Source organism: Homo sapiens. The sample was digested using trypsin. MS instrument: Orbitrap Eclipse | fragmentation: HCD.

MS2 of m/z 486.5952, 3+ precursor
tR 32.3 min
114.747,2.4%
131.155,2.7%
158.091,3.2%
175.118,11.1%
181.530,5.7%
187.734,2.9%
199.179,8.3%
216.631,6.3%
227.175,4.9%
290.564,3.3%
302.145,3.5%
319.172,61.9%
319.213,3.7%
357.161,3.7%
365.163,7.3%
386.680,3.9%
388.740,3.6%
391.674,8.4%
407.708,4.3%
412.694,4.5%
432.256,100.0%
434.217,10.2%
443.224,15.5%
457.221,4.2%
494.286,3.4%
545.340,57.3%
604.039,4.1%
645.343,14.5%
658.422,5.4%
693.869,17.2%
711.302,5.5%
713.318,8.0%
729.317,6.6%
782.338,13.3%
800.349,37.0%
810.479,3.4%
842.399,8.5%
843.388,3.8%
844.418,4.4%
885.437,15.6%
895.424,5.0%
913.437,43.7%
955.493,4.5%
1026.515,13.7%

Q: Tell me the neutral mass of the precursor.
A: The neutral mass is 1456.764 Da, from (m/z − 1.00728) × 3.

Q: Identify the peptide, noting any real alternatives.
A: APSRDEGSLLLGSR 99%

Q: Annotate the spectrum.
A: 158.091 [y1-NH3]; 175.118 [y1]; 199.179 [internal-LL-CO]; 216.631 [y4++]; 227.175 [internal-LL]; 302.145 [y3-NH3]; 319.172 [y3]; 357.161 [b7++]; 391.674 [b8-H2O++]; 432.256 [y4]; 457.221 [b9++]; 545.340 [y5]; 645.343 [y12++]; 658.422 [y6]; 693.869 [y13++]; 713.318 [b7]; 782.338 [b8-H2O]; 800.349 [b8]; 885.437 [a9]; 895.424 [b9-H2O]; 913.437 [b9]; 1026.515 [b10]

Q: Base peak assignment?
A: Ion y4 is the peak at m/z 432.256: the last 4 residues (LGSR), charge 1+.